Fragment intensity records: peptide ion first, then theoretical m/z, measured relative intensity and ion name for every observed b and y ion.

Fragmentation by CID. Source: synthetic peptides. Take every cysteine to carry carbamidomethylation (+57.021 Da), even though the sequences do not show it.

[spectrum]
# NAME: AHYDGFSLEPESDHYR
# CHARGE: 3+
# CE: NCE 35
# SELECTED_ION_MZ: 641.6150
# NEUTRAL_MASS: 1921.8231
[209.103,14] [b2]
[238.124,2] [y3^2]
[338.182,4] [y2]
[339.154,3] [y5^2]
[372.167,8] [b3]
[389.661,2] [b7^2]
[446.203,3] [b8^2]
[452.201,75] [y7^2]
[475.241,9] [y3]
[487.194,4] [b4]
[510.725,4] [b9^2]
[516.723,3] [y8^2]
[544.215,2] [b5]
[573.265,3] [y9^2]
[590.268,4] [y4]
[616.781,4] [y10^2]
[623.772,4] [b11^2]
[677.300,16] [y5]
[690.315,3] [y11^2]
[691.283,9] [b6]
[718.826,12] [y12^2]
[776.339,17] [y13^2]
[778.315,19] [b7]
[793.331,4] [b14^2]
[806.343,7] [y6]
[857.871,100] [y14^2]
[874.863,6] [b15^2]
[891.400,18] [b8]
[903.396,87] [y7]
[1020.442,43] [b9]
[1032.438,8] [y8]

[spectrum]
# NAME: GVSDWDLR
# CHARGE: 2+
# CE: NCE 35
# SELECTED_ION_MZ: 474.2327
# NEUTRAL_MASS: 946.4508
[157.097,14] [b2]
[175.119,5] [y1]
[244.129,7] [b3]
[288.203,12] [y2]
[295.158,1] [y4^2]
[359.156,14] [b4]
[396.188,27] [y6^2]
[403.230,13] [y3]
[445.722,28] [y7^2]
[545.235,8] [b5]
[589.309,15] [y4]
[660.262,10] [b6]
[704.336,18] [y5]
[773.346,7] [b7]
[791.368,100] [y6]

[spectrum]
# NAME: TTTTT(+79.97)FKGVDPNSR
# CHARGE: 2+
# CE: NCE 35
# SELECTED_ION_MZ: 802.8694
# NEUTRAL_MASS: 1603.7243
[431.191,3] [b7^2]
[459.702,2] [b8^2]
[473.247,100] [y4]
[509.236,1] [b9^2]
[510.267,2] [y9^2]
[566.750,2] [b10^2]
[586.212,1] [b5]
[588.274,8] [y5]
[600.774,2] [y10^2]
[615.276,4] [b11^2]
[651.298,1] [y11^2]
[672.298,2] [b12^2]
[687.342,4] [y6]
[701.822,7] [y12^2]
[715.814,2] [b13^2]
[733.280,2] [b6]
[744.363,61] [y7]
[861.375,3] [b7]
[872.458,10] [y8]
[1017.465,7] [b9]
[1019.527,12] [y9]
[1132.492,43] [b10]